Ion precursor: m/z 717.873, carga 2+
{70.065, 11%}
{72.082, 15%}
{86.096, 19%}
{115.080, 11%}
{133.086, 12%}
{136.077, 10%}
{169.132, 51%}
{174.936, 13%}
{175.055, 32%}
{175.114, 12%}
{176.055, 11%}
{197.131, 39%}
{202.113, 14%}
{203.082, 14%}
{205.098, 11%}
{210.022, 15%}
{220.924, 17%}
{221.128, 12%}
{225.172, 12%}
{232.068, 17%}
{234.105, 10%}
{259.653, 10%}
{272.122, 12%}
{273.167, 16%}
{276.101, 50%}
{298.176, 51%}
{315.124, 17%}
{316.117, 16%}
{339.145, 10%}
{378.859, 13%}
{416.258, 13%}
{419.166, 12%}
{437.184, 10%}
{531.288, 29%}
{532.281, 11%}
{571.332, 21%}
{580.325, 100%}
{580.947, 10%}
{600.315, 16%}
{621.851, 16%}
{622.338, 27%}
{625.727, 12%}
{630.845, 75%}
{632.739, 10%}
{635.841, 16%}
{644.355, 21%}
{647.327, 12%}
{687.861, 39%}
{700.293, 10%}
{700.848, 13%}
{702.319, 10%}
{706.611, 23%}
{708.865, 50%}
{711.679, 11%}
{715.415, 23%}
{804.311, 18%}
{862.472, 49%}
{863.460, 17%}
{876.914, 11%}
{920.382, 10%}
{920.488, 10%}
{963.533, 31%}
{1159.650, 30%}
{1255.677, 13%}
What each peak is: 416.258 (y3) | 531.288 (y4) | 715.415 (y6) | 862.472 (y7) | 963.533 (y8) | 1159.650 (y10) | 580.325 (y10^2) | 630.845 (y11^2) | 175.055 (b1) | 276.101 (b2) | 571.332 (y10-H2O^2) | 621.851 (y11-H2O^2) | 622.338 (y11-NH3^2) | 702.319 (b6-H2O) | 708.865 (parent-H2O^2) | 298.176 (int. TPV) | 70.065 (P immonium) | 72.082 (V immonium) | 86.096 (L/I immonium)
Top candidate: (carb)-MTPVTFALDLQR
ID confidence: strong, 85%
Modifications: carbamylation on the N-terminus
Chemical formula: C63H103N17O19S
Share of listed intensity explained: 49%
Taxon: Haloferax mediterranei

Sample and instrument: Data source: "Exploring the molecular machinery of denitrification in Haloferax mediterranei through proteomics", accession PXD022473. Sample organism: Haloferax mediterranei ATCC 33500. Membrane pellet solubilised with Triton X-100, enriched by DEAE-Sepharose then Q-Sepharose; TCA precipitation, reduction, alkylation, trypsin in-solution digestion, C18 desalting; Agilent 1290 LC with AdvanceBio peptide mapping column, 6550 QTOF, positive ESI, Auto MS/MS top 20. Sample conditions: strain: R-4 (ATCC 33500); material: membrane fraction (detergent micelles); genotype: wild type; treatment: anaerobic with 50 mM nitrate (denitrifying); time: 6 days anaerobic incubation; medium: 20% salt water with 0.5% yeast extract; extract: Triton X-100 solubilised membrane proteins; method: reversed-phase peptide LC, positive ESI QTOF, Auto MS/MS. Proteins were cut into peptides with trypsin. Which fragmentation method? CID.